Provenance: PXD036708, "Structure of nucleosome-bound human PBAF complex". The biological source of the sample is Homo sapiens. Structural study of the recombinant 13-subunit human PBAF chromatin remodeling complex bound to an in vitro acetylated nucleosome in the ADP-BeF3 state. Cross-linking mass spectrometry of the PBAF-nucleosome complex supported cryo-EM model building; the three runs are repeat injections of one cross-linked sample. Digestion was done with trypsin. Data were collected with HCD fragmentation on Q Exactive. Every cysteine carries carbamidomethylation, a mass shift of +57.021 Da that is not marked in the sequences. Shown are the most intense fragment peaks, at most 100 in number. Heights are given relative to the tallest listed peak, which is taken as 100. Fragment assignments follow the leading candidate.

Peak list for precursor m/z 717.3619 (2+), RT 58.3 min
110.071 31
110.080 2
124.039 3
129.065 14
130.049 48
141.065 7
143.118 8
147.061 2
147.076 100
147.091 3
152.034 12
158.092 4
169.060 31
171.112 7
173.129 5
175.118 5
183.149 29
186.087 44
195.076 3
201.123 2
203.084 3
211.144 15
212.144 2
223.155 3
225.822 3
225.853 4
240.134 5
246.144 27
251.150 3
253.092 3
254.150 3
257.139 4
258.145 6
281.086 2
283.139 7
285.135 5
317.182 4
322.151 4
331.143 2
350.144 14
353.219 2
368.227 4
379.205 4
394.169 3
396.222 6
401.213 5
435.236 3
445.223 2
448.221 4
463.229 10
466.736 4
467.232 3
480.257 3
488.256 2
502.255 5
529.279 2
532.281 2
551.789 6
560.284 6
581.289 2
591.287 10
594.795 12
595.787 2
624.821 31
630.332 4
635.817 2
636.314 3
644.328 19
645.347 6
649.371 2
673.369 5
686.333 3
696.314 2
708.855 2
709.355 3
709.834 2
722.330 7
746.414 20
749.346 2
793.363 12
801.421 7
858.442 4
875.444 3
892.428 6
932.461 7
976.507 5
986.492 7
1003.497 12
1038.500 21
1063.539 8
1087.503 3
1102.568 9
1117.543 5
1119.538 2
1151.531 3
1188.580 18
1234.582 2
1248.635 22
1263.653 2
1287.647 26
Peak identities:
* 110.071 = imm. H
* 129.065 = y1-H2O
* 130.049 = y1-NH3
* 143.118 = internal-AV-CO
* 147.076 = y1
* 158.092 = a2
* 169.060 = b2-NH3
* 171.112 = internal-AV
* 183.149 = internal-PL-CO
* 186.087 = b2
* 203.084 = internal-MA
* 211.144 = internal-PL
* 212.144 = internal-PL 13C
* 223.155 = internal-HL-CO
* 246.144 = y2
* 251.150 = internal-HL
* 253.092 = internal-DH
* 283.139 = b3
* 317.182 = y3
* 331.143 = internal-QMA
* 350.144 = internal-PDH
* 368.227 = a4
* 379.205 = internal-HLQ
* 396.222 = b4
* 448.221 = y4
* 463.229 = internal-LPDH
* 560.284 = internal-PLPDH
* 591.287 = internal-PDHLQ
* 594.795 = b11^2+
* 624.821 = y11^2+
* 635.817 = b12-NH3^2+
* 636.314 = b12-NH3^2+ 13C
* 644.328 = b12^2+
* 673.369 = internal-PLPDHL
* 722.330 = internal-PDHLQM
* 858.442 = b8
* 1038.500 = y9
* 1117.543 = b10
* 1188.580 = b11
* 1248.635 = y11
* 1287.647 = b12
Peptide: GQPLPDHLQMAVQ
How sure: confident
Calculated mass: 1432.7133 Da
Mass error: -2.8 ppm
Share of listed intensity explained: 70%
Bonds covered: 8 of 12
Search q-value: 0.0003
Source protein: SWI/SNF-related matrix-associated actin-dependent regulator of chromatin subfamily A member 4 (SMARCA4, P51532)
Position in protein: 193-205
Taxon: Homo sapiens
Order not fixed by the main ion series: G1-Q2, P5-L8